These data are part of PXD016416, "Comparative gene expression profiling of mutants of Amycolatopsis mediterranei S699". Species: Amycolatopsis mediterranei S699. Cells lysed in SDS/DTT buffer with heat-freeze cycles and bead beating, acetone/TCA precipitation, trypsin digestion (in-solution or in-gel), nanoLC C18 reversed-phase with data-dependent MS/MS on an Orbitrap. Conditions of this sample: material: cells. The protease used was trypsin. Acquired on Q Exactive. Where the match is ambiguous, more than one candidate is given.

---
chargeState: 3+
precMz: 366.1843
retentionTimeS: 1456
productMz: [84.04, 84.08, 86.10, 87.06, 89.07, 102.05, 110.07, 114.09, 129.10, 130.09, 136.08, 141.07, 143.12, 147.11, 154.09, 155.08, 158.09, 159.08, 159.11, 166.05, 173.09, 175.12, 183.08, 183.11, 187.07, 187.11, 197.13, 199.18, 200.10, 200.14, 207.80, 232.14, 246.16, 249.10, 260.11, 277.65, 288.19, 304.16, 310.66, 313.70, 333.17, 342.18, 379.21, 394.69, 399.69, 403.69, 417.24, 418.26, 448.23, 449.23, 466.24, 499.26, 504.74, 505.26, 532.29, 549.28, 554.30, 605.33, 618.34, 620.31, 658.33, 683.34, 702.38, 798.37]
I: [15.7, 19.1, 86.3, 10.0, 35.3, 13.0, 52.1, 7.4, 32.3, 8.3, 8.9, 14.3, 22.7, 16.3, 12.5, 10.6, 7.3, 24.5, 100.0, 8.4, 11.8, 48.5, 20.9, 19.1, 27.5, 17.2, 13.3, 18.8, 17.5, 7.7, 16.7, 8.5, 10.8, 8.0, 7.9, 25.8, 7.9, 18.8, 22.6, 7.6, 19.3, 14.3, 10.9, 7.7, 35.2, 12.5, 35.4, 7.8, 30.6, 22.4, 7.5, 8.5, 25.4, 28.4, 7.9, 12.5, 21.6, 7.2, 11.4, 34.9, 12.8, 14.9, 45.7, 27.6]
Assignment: AQVDEHLER
Estimated confidence: 99%
Modifications: none
Calculated monoisotopic mass: 1095.5309 Da
Explained intensity: 40%
Cleavages seen: 7 of 8
Protein's organism: Amycolatopsis mediterranei
Observed mass: 1095.531 Da
Explained peaks:
175.12 y(1) +R
304.16 y(2) +E
417.24 y(3) +L
554.30 y(4) +H
277.65 y(4)++
683.34 y(5) +E
342.18 y(5)++
798.37 y(6) +D
399.69 y(6)++
449.23 y(7)++ +V
200.10 b(2) +AQ
158.09 y(1)-NH3
333.17 y(5)-H2O++
504.74 y(8)-NH3++
183.08 b(2)-NH3
84.04 Imm-E-H2O
86.10 Imm-L/I
102.05 Imm-E
110.07 Imm-H